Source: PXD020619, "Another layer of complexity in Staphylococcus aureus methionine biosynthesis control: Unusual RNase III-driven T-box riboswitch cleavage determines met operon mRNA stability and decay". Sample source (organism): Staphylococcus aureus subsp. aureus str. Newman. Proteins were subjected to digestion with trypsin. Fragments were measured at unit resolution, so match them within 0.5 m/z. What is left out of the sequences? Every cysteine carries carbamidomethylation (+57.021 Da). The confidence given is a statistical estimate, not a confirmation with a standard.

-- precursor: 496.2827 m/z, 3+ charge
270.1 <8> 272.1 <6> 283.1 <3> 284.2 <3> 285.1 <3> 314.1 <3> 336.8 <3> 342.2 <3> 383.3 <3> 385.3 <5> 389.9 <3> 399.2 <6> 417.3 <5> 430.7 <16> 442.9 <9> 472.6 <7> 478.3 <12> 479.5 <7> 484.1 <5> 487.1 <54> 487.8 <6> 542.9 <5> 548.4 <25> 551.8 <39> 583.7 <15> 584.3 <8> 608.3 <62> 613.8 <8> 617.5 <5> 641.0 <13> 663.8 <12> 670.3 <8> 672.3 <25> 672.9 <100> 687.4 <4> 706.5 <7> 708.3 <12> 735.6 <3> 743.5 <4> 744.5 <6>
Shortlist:
1. AAELELPLTK(+8.01)EEK(+8.01) (very strong, 99%)
PTMs: a heavy SILAC label on K10 and a heavy SILAC label on K13
Elemental formula: C53[13C]12H111N11[15N]4O23
Monoisotopic mass: 1485.8261 Da
Precursor mass error: +0.1 ppm
Explained intensity: 59%
Backbone bonds with an ion: 7 of 12
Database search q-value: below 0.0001
Observed mass: 1485.826 Da
Order not fixed by the main ion series: P7-E11, E12-K13
Explained peaks:
270.1 <8>[?] 272.1 <6>[b3] 283.1 <3>[?] 284.2 <3>[y2] 285.1 <3>[?] 314.1 <3>[?] 336.8 <3>[?] 342.2 <3>[?] 383.3 <3>[?] 385.3 <5>[b4] 389.9 <3>[?] 399.2 <6>[?] 417.3 <5>[?] 430.7 <16>[y7^2+] 442.9 <9>[?] 472.6 <7>[?] 478.3 <12>[y8-H2O^2+] 479.5 <7>[?] 484.1 <5>[?] 487.1 <54>[y8^2+] 487.8 <6>[?] 542.9 <5>[?] 548.4 <25>[?] 551.8 <39>[y9^2+] 583.7 <15>[?] 584.3 <8>[?] 608.3 <62>[y10^2+] 613.8 <8>[?] 617.5 <5>[?] 641.0 <13>[?] 663.8 <12>[?] 670.3 <8>[?] 672.3 <25>[?] 672.9 <100>[y11^2+] 687.4 <4>[?] 706.5 <7>[?] 708.3 <12>[y12^2+] 735.6 <3>[?] 743.5 <4>[?] 744.5 <6>[?]